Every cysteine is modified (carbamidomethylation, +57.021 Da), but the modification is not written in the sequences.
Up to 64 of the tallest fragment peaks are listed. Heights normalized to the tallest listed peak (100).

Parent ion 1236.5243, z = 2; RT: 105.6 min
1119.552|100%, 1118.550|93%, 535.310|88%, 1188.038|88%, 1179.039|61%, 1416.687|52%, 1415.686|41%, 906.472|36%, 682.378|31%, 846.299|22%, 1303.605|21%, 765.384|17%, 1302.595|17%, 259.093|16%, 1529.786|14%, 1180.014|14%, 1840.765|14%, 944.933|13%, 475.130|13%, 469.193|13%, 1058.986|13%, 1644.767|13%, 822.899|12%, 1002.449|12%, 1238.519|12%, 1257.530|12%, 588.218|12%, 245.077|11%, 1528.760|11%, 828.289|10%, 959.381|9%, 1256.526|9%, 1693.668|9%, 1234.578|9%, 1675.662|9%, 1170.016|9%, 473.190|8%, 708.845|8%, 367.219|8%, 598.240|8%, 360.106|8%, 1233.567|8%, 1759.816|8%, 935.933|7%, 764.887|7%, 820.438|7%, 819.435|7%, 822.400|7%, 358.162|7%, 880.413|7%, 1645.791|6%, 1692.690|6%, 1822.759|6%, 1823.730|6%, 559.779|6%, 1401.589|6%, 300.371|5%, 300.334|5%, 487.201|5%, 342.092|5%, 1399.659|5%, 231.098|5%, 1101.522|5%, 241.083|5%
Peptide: EELDEDDIIS(ph)DPDSHFPAWR(+6)
Assignment confidence: 0.99
Modifications: phosphorylation on S10 and a heavy SILAC label on R20 | Calculated mass: 2471.0262 Da | Precursor error: +3.2 ppm | Bonds covered: 11 of 19 | Protein: Putative RNA polymerase II subunit B1 CTD phosphatase RPAP2 (RPAP2, Q8IXW5) | Position in protein: 405-424 | Organism: Homo sapiens
Annotated peaks:
231.10,a2+
241.08,b2-H2O+
245.08,int. DE
259.09,b2+
342.09,int. DED-H2O
358.16,int. ELD
360.11,int. DED
367.22,y2+
469.19,b4-H2O+
473.19,int. LDED
475.13,int. DEDD
487.20,b4+
535.31,y4+
598.24,b5-H2O+
682.38,y5+
764.89,y13-H3PO4++
819.44,y6+
820.44,y6+ 13C
822.40,y14-H3PO4++
822.90,y14-H3PO4++ 13C
828.29,b7-H2O+
846.30,b7+
906.47,y7+
959.38,b8+
1101.52,y9-NH3+
1118.55,y9+
1119.55,y9+ 13C
1233.57,y10+
1234.58,y10+ 13C
1256.53,b11-H3PO4+
1257.53,b11-H3PO4+ 13C
1302.60,y11-H3PO4+
1303.61,y11-H3PO4+ 13C
1415.69,y12-H3PO4+
1416.69,y12-H3PO4+ 13C
1528.76,y13-H3PO4+
1692.69,b15-H3PO4+

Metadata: Species of origin: Homo sapiens. Experimental condition: strain: Jurkat (CD22BBz CAR clone) co-incubated with NALM6; material: cells; time: 15 min co-incubation; extract: phosphopeptides (TiO2 and Fe-NTA enrichment); fraction: high pH fraction 11. The proteins had been digested by trypsin. The instrument was Q Exactive HF-X, and the fragmentation method was HCD.